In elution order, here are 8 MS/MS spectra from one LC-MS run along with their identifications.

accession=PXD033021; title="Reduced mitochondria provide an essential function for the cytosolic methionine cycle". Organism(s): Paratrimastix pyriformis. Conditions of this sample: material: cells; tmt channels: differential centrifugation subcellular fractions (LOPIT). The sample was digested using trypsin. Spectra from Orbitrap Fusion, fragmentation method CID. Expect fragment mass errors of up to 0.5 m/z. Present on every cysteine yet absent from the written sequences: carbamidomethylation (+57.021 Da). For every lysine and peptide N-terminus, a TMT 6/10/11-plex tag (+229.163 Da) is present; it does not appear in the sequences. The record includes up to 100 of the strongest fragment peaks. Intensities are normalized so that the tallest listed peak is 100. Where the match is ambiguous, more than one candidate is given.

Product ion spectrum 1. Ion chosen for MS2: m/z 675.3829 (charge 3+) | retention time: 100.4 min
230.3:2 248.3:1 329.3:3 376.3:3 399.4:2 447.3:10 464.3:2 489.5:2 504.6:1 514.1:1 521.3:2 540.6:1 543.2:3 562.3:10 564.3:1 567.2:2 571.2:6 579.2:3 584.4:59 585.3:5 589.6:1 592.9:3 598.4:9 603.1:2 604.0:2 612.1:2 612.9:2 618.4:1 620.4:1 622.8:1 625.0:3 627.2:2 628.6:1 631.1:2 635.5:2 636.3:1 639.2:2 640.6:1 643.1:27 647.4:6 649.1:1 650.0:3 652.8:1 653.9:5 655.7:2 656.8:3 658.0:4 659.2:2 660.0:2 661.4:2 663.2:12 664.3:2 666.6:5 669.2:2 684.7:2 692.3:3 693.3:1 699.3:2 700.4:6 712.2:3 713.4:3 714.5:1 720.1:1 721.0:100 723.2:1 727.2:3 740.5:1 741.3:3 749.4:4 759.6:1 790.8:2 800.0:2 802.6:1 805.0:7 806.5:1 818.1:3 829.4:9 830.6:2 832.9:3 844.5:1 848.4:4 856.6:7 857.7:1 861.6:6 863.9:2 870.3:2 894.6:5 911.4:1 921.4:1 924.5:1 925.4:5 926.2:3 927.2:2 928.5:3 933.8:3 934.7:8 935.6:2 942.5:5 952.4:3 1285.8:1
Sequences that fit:
1. VLEEELINRDPALQR (99%)
Matched intensity: 48% | Protein match: Armadillo-type protein (PAPYR_1914, A0ABQ8URK1) | Protein positions: 1032-1046 | Protein's organism: Paratrimastix pyriformis | Order not shown by the fragments: L2-E4, I7-D10, P11-A12, Q14-R15
What each peak is:
584.4	y5
598.4	y10++
848.4	y14++
329.3	b1 +V
700.4	b4 +LEE
829.4	b5 +E
942.5	b6 +L
721.0	b10++
805.0	b12++ +PA
861.6	b13++ +L
952.4	y8-NH3
663.2	y11++ or b9++
830.6	b5 isotope

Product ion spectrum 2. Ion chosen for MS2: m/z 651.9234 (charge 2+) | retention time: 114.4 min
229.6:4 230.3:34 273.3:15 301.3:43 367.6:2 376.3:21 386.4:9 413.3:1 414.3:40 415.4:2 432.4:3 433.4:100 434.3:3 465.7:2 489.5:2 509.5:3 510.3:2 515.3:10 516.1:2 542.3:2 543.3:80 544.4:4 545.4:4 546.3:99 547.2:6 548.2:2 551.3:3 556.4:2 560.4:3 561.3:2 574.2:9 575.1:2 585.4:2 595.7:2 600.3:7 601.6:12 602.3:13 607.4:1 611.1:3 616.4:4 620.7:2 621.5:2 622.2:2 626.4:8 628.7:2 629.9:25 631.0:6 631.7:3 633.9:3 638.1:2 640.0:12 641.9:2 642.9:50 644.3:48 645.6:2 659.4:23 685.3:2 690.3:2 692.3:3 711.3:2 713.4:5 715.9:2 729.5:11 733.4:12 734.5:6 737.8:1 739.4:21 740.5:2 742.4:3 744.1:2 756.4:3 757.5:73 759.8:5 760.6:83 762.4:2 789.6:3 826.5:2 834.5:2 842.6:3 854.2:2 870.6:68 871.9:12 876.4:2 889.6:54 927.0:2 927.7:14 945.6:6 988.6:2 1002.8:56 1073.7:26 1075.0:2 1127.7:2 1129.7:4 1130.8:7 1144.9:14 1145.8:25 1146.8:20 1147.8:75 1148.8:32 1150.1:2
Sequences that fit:
1. ALETILGK (99%)
Matched intensity: 67% | Protein match: N-acetyl-D-glucosamine kinase (PAPYR_4135, A0ABQ8UMP5) | Protein positions: 589-596 | Protein's organism: Paratrimastix pyriformis | Order not shown by the fragments: none
What each peak is:
376.3	y1 +K
433.4	y2 +G
546.3	y3 +L
659.4	y4 +I
760.6	y5 +T
889.6	y6 +E
1002.8	y7 +L
301.3	b1 +A
414.3	b2 +L
543.3	b3 +E
644.3	b4 +T
757.5	b5 +I
870.6	b6 +L
927.7	b7 +G
626.4	b4-H2O
739.4	b5-H2O
273.3	a1
386.4	a2
515.3	a3
616.4	a4
729.5	a5
842.6	a6
642.9	prec-H2O++
434.3	y2 isotope
544.4	b3 isotope
547.2	y3 isotope
740.5	b5-H2O isotope

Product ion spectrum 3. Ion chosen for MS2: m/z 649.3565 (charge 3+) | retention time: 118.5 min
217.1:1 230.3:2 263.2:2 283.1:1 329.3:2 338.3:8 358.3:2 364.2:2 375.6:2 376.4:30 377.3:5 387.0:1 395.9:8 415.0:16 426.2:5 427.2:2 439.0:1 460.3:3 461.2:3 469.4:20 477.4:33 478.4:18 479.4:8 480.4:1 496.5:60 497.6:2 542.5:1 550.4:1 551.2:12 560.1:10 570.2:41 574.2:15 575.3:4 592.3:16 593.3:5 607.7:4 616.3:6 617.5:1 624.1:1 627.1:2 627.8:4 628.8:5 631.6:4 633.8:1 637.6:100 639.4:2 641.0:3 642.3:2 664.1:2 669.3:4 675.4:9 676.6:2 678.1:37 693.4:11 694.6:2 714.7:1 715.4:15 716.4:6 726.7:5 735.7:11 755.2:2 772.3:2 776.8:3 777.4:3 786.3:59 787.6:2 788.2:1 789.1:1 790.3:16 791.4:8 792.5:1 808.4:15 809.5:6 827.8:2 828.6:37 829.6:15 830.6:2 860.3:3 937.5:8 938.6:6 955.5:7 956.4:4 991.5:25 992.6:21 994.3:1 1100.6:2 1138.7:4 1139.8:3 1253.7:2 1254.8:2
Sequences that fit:
1. VTGEVLYFDTDTK (99%)
Matched intensity: 63% | Protein match: PH domain-containing protein (PAPYR_1382, A0ABQ8UVQ2) | Protein positions: 34-46 | Protein's organism: Paratrimastix pyriformis | Order not shown by the fragments: V1-V5
What each peak is:
376.4	y1 +K
477.4	y2 +T
592.3	y3 +D
693.4	y4 +T
808.4	y5 +D
955.5	y6 +F
560.1	y7++ +Y
715.4	b5
828.6	b6 +L
415.0	b6++
991.5	b7 +Y
496.5	b7++
1138.7	b8 +F
570.2	b8++
1253.7	b9 +D
678.1	b10++ +T
735.7	b11++ +D
786.3	b12++ +T
460.3	y2-NH3
675.4	y4-H2O
790.3	y5-H2O
937.5	y6-H2O
469.4	y6-H2O++ or b3-H2O
377.3	y1 isotope
593.3	y3 isotope
694.6	y4 isotope
716.4	b5 isotope
829.6	b6 isotope
938.6	y6-H2O isotope
956.4	y6 isotope
1139.8	b8 isotope
1254.8	b9 isotope

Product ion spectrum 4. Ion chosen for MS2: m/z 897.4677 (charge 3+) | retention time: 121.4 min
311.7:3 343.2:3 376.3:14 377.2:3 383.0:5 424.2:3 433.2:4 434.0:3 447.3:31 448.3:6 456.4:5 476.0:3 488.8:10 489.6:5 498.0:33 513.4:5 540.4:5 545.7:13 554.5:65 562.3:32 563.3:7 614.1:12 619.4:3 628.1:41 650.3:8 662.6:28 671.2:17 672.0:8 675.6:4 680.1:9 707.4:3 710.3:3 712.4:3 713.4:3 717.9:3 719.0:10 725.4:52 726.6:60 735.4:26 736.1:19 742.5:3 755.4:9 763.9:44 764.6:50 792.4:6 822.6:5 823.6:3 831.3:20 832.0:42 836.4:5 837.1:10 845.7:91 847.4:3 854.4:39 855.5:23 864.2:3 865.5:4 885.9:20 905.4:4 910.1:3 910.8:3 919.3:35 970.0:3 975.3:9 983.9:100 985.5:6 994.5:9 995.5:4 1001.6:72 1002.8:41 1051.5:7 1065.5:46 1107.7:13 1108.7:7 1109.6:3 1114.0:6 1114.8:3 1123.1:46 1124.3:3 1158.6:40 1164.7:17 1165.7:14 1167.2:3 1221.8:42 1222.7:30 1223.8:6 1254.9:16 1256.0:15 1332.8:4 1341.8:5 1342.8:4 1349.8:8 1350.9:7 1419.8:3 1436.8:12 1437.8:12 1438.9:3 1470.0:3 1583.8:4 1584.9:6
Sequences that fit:
1. LIGHNTELFSQGYFEYDAK (99%)
Matched intensity: 64% | Order not shown by the fragments: N5-T6
What each peak is:
376.3	y1 +K
447.3	y2 +A
562.3	y3 +D
725.4	y4 +Y
854.4	y5 +E
1001.6	y6 +F
1164.7	y7 +Y
1221.8	y8 +G
1349.8	y9 +Q
675.6	y9++
1436.8	y10 +S
719.0	y10++
1583.8	y11 +F
792.4	y11++
343.2	b1 +L
456.4	b2 +I
513.4	b3 +G
650.3	b4 +H
865.5	b6 +NT
994.5	b7 +E
498.0	b7++
1107.7	b8 +L
554.5	b8++
628.1	b9++ +F
1341.8	b10 +S
671.2	b10++
1470.0	b11 +Q
735.4	b11++
763.9	b12++ +G
845.7	b13++ +Y
919.3	b14++ +F
983.9	b15++ +E
1065.5	b16++ +Y
707.4	y4-H2O
847.4	b6-H2O
662.6	b10-H2O++
377.2	y1 isotope
448.3	y2 isotope
563.3	y3 isotope
855.5	y5 isotope
995.5	b7 isotope
1108.7	b8 isotope
1165.7	y7 isotope
1222.7	y8 isotope
1342.8	b10 isotope
1350.9	y9 isotope
1437.8	y10 isotope

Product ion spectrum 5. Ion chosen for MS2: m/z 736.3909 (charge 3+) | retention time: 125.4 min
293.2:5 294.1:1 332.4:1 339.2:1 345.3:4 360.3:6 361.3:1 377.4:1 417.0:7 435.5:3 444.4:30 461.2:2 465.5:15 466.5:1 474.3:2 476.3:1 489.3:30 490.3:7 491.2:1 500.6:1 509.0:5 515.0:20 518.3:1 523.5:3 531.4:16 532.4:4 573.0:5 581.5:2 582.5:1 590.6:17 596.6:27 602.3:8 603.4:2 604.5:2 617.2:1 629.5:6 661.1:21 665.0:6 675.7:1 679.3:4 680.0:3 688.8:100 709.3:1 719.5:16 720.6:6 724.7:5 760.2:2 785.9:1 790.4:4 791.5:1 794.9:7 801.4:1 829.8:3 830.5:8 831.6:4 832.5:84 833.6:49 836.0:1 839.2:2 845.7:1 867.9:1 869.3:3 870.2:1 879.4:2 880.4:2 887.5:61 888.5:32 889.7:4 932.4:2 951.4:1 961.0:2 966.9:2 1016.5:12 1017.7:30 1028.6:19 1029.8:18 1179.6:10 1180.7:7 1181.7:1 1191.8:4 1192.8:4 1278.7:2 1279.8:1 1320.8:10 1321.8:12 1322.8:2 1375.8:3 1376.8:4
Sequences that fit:
1. FVGADIPVYEPTSAGEGIR (99%)
Matched intensity: 72% | Protein match: Phytoene desaturase (PAPYR_2440, A0ABQ8UQD9) | Protein positions: 152-170 | Protein's organism: Paratrimastix pyriformis | Order not shown by the fragments: F1-D5, G17-R19
What each peak is:
345.3	y3 +GIR
474.3	y4 +E
531.4	y5 +G
602.3	y6 +A
790.4	y8 +TS
887.5	y9 +P
444.4	y9++
1016.5	y10 +E
509.0	y10++
1179.6	y11 +Y
590.6	y11++
1278.7	y12 +V
1375.8	y13 +P
688.8	y13++
719.5	b5
832.5	b6 +I
465.5	b7++ +P
1028.6	b8 +V
515.0	b8++
1191.8	b9 +Y
596.6	b9++
1320.8	b10 +E
661.1	b10++
760.2	b12++ +PT
839.2	b14++ +SA
532.4	y5 isotope
603.4	y6 isotope
720.6	b5 isotope
791.5	y8 isotope
833.6	b6 isotope
888.5	y9 isotope
1180.7	y11 isotope
1279.8	y12 isotope

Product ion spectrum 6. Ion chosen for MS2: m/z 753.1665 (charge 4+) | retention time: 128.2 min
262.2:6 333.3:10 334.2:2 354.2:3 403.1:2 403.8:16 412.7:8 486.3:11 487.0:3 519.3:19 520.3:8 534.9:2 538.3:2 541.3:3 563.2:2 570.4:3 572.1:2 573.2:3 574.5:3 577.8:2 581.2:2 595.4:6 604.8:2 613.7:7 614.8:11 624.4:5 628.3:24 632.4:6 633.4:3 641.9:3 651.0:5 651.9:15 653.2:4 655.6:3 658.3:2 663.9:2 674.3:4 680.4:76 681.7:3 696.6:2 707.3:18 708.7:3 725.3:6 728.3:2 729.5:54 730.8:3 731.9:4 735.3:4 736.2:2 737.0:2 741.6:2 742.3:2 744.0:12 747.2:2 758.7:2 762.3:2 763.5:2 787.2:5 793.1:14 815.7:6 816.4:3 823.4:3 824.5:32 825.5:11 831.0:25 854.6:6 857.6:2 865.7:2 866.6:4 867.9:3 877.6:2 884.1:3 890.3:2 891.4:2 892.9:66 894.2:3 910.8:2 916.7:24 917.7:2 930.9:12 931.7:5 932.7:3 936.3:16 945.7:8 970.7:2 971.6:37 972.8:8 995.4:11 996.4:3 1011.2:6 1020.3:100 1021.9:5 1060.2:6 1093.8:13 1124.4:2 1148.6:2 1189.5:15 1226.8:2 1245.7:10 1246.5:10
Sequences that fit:
1. VPDPSVFPASPIDGVPTKPQEAFR (98%)
Matched intensity: 50% | Protein match: Mannosyl-oligosaccharide glucosidase (PAPYR_18, A0ABQ8UWK2) | Protein positions: 554-577 | Protein's organism: Paratrimastix pyriformis | Order not shown by the fragments: V1-D3, P4-S5, P8-A9, P11-V15, P16-K18, P19-R24
What each peak is:
747.2	y6
651.9	y9++ +PTK
892.9	y14++
936.3	y15++ +S
1020.3	y17++ +PA
680.4	y17+++
1093.8	y18++ +F
729.5	y18+++
541.3	b3 +VPD
725.3	b5 +PS
824.5	b6 +V
486.3	b7++ +F
707.3	b5-H2O
971.6	b7 or y16++
825.5	b6 isotope

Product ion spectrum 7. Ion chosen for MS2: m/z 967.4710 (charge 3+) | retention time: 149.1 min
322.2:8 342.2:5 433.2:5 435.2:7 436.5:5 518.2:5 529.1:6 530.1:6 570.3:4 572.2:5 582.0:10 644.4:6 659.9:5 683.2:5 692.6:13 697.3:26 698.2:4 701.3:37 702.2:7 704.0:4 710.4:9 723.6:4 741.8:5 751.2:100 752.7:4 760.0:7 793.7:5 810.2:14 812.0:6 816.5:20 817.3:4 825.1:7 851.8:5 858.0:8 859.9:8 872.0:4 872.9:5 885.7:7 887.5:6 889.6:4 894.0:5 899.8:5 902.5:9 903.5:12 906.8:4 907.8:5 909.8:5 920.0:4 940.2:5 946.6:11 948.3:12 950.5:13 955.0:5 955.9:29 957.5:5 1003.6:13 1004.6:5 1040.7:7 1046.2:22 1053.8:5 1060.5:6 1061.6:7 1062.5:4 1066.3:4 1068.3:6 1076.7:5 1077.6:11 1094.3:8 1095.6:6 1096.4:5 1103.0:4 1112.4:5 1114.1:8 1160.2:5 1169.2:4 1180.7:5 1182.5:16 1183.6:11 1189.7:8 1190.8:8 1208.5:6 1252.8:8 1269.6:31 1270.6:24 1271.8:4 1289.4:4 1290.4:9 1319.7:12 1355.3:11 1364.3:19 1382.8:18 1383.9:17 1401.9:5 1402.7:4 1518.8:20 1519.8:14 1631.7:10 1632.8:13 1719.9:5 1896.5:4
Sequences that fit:
1. TVVDEETGEETVLSDQELDM(+15.99)LFR (99%)
Matched intensity: 50% | Protein match: Ribosome biogenesis protein BOP1 (PAPYR_6258, A0ABQ8UIA5) | Protein positions: 22-44 | Protein's organism: Paratrimastix pyriformis | Order not shown by the fragments: T1-D4, E10-T11, D15-E17, F22-R23
What each peak is:
322.2	y2 +FR
435.2	y3 +L
697.3	y5 +DM(+15.99)
810.2	y6 +L
1182.5	y9 +DQE
1269.6	y10 +S
1382.8	y11 +L
644.4	b4
902.5	b6 +EE
1003.6	b7 +T
1060.5	b8 +G
1189.7	b9 +E
710.4	b11++ +ET
1518.8	b12 +V
760.0	b12++
1631.7	b13 +L
816.5	b13++
859.9	b14++ +S
1046.2	b17++ +DQE
1160.2	b19++ +LD
1290.4	b21++ +M(+15.99)L
701.3	b11-H2O++
751.2	b12-H2O++
698.2	y5 isotope
1004.6	b7 isotope
1183.6	y9 isotope
1270.6	y10 isotope
1383.9	y11 isotope
1519.8	b12 isotope

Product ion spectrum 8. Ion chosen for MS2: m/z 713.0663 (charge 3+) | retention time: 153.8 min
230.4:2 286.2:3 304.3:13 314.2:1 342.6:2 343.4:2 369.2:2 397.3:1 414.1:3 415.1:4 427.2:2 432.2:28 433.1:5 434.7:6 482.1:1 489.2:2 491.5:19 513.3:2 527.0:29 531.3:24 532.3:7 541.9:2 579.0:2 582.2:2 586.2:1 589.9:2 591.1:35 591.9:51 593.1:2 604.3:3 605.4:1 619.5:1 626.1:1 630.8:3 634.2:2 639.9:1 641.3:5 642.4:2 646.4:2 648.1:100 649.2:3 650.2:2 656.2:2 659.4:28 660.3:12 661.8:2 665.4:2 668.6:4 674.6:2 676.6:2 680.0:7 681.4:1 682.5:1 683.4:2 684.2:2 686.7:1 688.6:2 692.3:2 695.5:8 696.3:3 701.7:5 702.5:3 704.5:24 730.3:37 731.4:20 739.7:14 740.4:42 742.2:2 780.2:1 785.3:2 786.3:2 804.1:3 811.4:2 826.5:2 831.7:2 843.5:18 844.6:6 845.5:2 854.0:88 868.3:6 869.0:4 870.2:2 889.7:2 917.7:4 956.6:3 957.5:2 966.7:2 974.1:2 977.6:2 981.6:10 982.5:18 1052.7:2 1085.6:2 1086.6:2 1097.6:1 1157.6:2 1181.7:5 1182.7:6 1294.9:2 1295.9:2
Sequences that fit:
1. IGGPEQGLAELLAQVQER (99%)
Matched intensity: 67% | Protein match: Linear gramicidin synthase subunit C (PAPYR_2616, A0ABQ8UQN4) | Protein positions: 3023-3040 | Protein's organism: Paratrimastix pyriformis | Order not shown by the fragments: G2-E5, Q6-L8, E17-R18
What each peak is:
304.3	y2 +ER
432.2	y3 +Q
531.3	y4 +V
659.4	y5 +Q
730.3	y6 +A
843.5	y7 +L
956.6	y8 +L
343.4	b1 +I
683.4	b5
981.6	b8 +QGL
491.5	b8++
527.0	b9++ +A
1181.7	b10 +E
591.1	b10++
648.1	b11++ +L
704.5	b12++ +L
739.7	b13++ +A
804.1	b14++ +Q
854.0	b15++ +V
917.7	b16++ +Q
286.2	y2-H2O
641.3	y5-H2O
695.5	b12-H2O++
433.1	y3 isotope
532.3	y4 isotope
660.3	y5 isotope
731.4	y6 isotope
957.5	y8 isotope